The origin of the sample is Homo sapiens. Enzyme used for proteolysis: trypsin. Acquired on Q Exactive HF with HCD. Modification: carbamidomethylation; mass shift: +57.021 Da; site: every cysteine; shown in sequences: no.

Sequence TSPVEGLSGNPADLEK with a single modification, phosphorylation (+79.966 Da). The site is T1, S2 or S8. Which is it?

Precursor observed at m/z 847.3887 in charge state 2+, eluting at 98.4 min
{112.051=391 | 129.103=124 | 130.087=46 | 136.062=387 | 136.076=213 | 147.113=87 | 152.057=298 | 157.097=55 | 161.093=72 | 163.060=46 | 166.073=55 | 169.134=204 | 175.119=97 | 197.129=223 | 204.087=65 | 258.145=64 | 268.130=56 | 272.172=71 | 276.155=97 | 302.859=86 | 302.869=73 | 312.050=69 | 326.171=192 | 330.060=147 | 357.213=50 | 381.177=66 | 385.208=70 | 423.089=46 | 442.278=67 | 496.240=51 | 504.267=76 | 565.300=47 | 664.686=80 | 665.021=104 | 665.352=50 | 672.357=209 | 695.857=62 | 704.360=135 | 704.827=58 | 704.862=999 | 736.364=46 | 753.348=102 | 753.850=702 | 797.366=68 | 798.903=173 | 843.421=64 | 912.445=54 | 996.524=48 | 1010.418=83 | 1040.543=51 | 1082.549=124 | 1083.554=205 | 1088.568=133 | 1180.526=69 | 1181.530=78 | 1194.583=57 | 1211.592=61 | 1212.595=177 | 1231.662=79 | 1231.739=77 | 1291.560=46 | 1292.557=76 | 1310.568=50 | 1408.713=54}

The peptide is TSPVEGLS[+79.9663]GNPADLEK; the site is S8. On the basis of b4+ at 385.208, y14++ at 753.348 and y9+ at 1010.418, the site that fits is S8, not S2. The signal assigned to b4+ at 385.208, y14++ at 753.348 and y9+ at 1010.418 is compatible with S8 and not with T1.

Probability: 0.99
Ion assignments:
ion	m/z
y1-H2O+	129.103
y1-NH3+	130.087
y1+	147.113
a2+	161.093
a3+	258.145
b3-H2O+	268.130
y2+	276.155
internal-PVE	326.171
a4+	357.213
b4+	385.208
b5-H2O+	496.240
y4+	504.267
y6+	672.357
y14-H3PO4++	704.360
y13++	704.827
y14++	753.348
y8+	843.421
y9-H3PO4+	912.445
y9+	1010.418
y11-H3PO4+	1082.549
y11+	1180.526
y11+ 13C	1181.530
y12-H3PO4+	1211.592
y12-H2O+	1291.560